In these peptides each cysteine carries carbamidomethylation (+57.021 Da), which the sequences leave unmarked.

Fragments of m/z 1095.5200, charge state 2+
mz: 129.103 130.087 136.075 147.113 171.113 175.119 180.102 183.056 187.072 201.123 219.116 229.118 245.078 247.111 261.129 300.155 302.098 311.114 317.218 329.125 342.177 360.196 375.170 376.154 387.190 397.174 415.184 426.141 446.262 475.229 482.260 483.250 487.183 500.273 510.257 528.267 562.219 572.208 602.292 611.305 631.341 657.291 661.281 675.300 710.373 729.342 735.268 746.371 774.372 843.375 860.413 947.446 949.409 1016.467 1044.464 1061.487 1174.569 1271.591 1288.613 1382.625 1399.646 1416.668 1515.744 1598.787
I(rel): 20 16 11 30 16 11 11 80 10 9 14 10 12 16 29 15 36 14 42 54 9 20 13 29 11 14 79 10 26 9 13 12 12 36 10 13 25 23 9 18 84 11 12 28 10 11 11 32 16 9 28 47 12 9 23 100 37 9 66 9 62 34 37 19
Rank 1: LGEDIM(ox)VQNINSNDGQEGIK
Match probability: 99%
Modifications: oxidation on M6
Molecular formula: C89H148N26O36S
Explained intensity: 78%
Bonds covered: 16 of 19
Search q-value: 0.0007
Observed mass: 2189.025 Da
Stretches of unproven order: L1-G2, G15-Q16, G18-I19
Peak labels: 129.10 (y1-H2O) | 130.09 (y1-NH3) | 147.11 (y1) | 171.11 (b2) | 187.07 (internal GE) | 201.12 (internal DI-CO) | 219.12 (internal M(ox)V-CO) | 229.12 (internal DI) | 245.08 (internal ED) | 247.11 (internal M(ox)V) | 261.13 (internal IM(ox)) | 300.16 (b3) | 302.10 (internal GED) | 317.22 (y3) | 342.18 (internal VQN) | 360.20 (internal IM(ox)V) | 375.17 (internal M(ox)VQ) | 376.15 (internal DIM(ox)) | 387.19 (a4) | 397.17 (b4-H2O) | 415.18 (b4) | 446.26 (y4) | 500.27 (a5) | 510.26 (b5-H2O) | 528.27 (b5) | 611.31 (b6-CH4SO) | 631.34 (y6) | 657.29 (b6-H2O) | 675.30 (b6) | 710.37 (b7-CH4SO) | 729.34 (y7-NH3) | 746.37 (y7) | 774.37 (b7) | 860.41 (y8) | 947.45 (y9) | 1016.47 (b9) | 1044.46 (y10-NH3) | 1061.49 (y10) | 1174.57 (y11) | 1271.59 (y12-NH3) | 1288.61 (y12) | 1399.65 (y13-NH3) | 1416.67 (y13) | 1515.74 (y14) | 1598.79 (y15-CH4SO)

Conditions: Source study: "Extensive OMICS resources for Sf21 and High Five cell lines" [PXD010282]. The study covers Spodoptera frugiperda and Trichoplusia ni. The sample: strain: Sf21; material: cells; extract: tryptic peptides, high pH reversed-phase prefractionated; method: MaxQuant Andromeda peak list, HCD FTMS. Enzyme: trypsin. Fragment m/z values are singly charged equivalents where a charge could be assigned, and as recorded otherwise.